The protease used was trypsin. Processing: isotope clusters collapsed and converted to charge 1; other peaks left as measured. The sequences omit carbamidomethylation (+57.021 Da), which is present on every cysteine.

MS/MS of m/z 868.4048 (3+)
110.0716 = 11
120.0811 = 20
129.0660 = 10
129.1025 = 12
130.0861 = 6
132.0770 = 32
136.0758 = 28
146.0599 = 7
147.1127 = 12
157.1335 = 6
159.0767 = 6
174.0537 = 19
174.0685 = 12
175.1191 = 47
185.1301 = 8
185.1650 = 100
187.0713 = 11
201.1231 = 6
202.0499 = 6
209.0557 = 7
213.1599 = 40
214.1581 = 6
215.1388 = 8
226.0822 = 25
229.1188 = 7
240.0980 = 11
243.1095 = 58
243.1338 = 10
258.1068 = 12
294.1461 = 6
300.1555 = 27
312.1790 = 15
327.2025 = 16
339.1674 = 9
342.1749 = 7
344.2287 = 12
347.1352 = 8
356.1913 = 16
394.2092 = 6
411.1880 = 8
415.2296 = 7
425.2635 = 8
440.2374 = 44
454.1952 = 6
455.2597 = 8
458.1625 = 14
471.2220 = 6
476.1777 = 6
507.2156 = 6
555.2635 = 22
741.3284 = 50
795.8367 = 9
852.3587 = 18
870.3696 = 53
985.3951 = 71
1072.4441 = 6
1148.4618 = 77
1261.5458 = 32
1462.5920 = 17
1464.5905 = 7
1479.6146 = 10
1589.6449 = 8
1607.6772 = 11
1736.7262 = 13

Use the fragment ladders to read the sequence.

Precursor neutral mass is 2602.193 Da (m/z 868.4048, charge state 3+).

y ions: C-terminus first, starting mass water plus a proton (19.018):
y1 175.1191: +156.1013 = R
y2 312.1790: +137.0599 = H
y3 440.2374: +128.0584 = Q
y4 555.2635: +115.0261 = D
y ion 741.3284: +186.0649 = a gap, perhaps W, or A + D, or E + G
y ion 870.3696: +129.0412 = E
y ion 985.3951: +115.0255 = D
y ion 1148.4618: +163.0667 = Y
y ion 1261.5458: +113.0840 = L/I
y ion 1479.6146: +218.0688 = a gap, perhaps A + M(+15.99), or M + S
y ion 1607.6772: +128.0626 = Q
y ion 1736.7262: +129.0490 = E
Interval from the last y ion to the full peptide (MH+): 866.47 = an unread stretch

Start at 1.007 (a proton) and follow the b series from the N-terminus:
b2 213.1599: +212.1526 = a gap, perhaps L/I + V
b3 327.2025: +114.0426 = N
b4 455.2597: +128.0572 = Q

Across the two ladders, b 455.2597 to the complement of y 1736.7262: 412.22 = an unread stretch

The steps fix (212.1526 Da)NQ(412.22 Da)EQ(218.0688 Da)LYDE(186.0649 Da)DQHR, where a mass stands for residues that they leave open. L = Leu or Ile.

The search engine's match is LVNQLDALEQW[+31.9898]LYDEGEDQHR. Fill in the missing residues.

212.1526 Da is LV, whose residues add up to 212.152.
412.22 Da is LDAL, whose residues add up to 412.232.
218.0688 Da is W[+31.9898], whose residues add up to 218.069.
186.0649 Da is GE, whose residues add up to 186.064.
Total: 2602.194 Da calculated, 2602.193 Da from the precursor.

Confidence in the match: high, 90%
Annotation: 175.1191 = y1, 312.1790 = y2, 440.2374 = y3, 555.2635 = y4, 741.3284 = y6, 870.3696 = y7, 985.3951 = y8, 1148.4618 = y9, 1261.5458 = y10, 1479.6146 = y11, 1607.6772 = y12, 1736.7262 = y13, 213.1599 = b2, 327.2025 = b3, 455.2597 = b4, 852.3587 = y7-H2O, 1462.5920 = y11-NH3, 185.1650 = a2, 157.1335 = internal AL-CO, 159.0767 = internal DA-CO, 185.1301 = internal AL, 187.0713 = internal DA, 201.1231 = internal LD-CO, 215.1388 = internal LE-CO, 229.1188 = internal LD, 240.0980 = internal EQ-H2O, 243.1095 = internal NQ, 243.1338 = internal LE, 258.1068 = internal EQ, 300.1555 = internal LDA, 342.1749 = internal VNQ, 347.1352 = internal QW[+31.9898], 356.1913 = internal NQL, 471.2220 = internal NQLD, 476.1777 = internal EQW[+31.9898], 110.0716 = imm(H), 136.0758 = imm(Y)